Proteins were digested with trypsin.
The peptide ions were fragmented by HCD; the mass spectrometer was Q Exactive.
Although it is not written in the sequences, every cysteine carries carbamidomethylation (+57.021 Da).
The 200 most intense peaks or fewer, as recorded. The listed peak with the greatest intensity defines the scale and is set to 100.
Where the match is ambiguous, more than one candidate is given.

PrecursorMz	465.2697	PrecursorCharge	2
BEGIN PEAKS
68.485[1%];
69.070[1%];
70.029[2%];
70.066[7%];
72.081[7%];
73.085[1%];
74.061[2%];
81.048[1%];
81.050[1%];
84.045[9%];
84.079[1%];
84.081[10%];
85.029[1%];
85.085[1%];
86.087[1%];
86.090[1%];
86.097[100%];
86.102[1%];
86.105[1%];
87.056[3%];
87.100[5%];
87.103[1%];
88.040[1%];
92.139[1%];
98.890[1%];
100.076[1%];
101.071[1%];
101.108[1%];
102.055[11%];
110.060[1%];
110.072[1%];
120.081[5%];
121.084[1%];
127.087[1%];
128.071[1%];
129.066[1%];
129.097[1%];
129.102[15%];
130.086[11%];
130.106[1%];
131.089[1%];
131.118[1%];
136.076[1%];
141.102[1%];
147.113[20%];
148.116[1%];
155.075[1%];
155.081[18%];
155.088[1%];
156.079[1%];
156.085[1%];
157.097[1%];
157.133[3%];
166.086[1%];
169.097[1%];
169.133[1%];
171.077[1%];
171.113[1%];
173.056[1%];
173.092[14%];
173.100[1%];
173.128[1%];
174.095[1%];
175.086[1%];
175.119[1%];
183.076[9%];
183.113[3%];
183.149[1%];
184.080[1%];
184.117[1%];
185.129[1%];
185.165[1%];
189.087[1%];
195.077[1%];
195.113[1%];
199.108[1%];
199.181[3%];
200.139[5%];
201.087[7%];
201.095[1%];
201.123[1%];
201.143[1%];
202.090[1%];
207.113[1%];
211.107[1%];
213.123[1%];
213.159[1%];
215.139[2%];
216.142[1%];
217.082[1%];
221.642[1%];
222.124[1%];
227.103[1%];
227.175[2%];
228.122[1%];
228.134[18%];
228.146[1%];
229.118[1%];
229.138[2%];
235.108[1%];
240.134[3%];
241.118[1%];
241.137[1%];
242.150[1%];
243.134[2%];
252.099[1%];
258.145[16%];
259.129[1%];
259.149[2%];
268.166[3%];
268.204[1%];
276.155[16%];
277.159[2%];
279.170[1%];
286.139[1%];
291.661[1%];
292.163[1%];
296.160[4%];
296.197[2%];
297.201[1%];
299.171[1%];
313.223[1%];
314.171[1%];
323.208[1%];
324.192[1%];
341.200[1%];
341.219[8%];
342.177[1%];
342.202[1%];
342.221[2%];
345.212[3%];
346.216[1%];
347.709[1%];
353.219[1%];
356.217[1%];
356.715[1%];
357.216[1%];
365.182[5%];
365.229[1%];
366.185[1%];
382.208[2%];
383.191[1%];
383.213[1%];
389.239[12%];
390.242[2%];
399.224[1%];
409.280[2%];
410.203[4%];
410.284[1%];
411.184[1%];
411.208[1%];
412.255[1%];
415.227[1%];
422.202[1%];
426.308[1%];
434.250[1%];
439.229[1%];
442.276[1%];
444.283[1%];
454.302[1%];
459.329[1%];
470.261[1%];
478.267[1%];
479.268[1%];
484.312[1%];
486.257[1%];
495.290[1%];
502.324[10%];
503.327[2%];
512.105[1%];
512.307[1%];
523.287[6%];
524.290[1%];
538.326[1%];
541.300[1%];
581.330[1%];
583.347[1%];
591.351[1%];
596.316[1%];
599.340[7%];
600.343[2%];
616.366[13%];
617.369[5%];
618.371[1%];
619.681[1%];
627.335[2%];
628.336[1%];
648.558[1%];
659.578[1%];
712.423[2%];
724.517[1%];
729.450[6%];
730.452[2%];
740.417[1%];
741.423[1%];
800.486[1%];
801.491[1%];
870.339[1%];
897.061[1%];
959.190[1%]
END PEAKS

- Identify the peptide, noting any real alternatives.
  1. EALNIIEK (99%)

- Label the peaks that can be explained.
  86.097 (imm(L/I)), 147.113 (y1), 228.134 (int LN), 258.145 (y2-H2O), 276.155 (y2), 129.102 (y1-H2O), 173.092 (a2), 616.366 (y5), 389.239 (y3), 102.055 (a1), 130.086 (y1-NH3), 84.081 (imm(K-NH3)), 502.324 (y4), 183.076 (b2-H2O), 84.045 (imm(E-H2O)), 341.219 (int LNI), 599.340 (y5-NH3), 201.087 (b2), 523.287 (b5-H2O), 729.450 (y6), 617.369 (y5 13C), 200.139 (int LN-CO), 410.203 (b4-H2O), 296.160 (b3-H2O), 87.056 (imm(N)), 199.181 (int II-CO), 157.133 (int AL-CO), 503.327 (y4 13C), 730.452 (y6 13C), 600.343 (y5-NH3 13C), 243.134 (int IE), 277.159 (y2 13C), 229.138 (int LN 13C), 227.175 (int II), 390.242 (y3 13C), 712.423 (y6-NH3), 259.149 (y2-H2O 13C), 342.221 (int LNI 13C), 215.139 (int IE-CO), 185.129 (int AL), 800.486 (y7), 524.290 (b5-H2O 13C), 174.095 (a2 13C), 470.261 (int NIIE), 130.106 (y1-H2O 13C), 148.116 (y1 13C), 299.171 (int ALN), 356.715 (y6-NH3²⁺), 618.371 (y5 13C2), 184.080 (b2-H2O 13C), 101.108 (imm(K)), 411.208 (b4-H2O 13C), 85.085 (imm(K-NH3) 13C), 356.217 (int IIE), 484.312 (y4-H2O), 412.255 (int ALNI), 365.229 (y6²⁺), 541.300 (b5), 454.302 (int LNII), 131.089 (y1-NH3 13C), 216.142 (int IE-CO 13C), 801.491 (y7 13C), 411.184 (b4-NH3), 259.129 (y2-NH3), 314.171 (b3)

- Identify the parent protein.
  Cobalt-precorrin-5B C(1)-methyltransferase (cbiD, F4LUT3, Tepidanaerobacter acetatoxydans), residues 297 to 304.

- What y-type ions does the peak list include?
  y1, y2, y3, y4, y5, y6 and y7.

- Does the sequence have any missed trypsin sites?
  None.

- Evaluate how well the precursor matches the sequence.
  The m/z calculates to 465.2687, so the error is +2.0 ppm.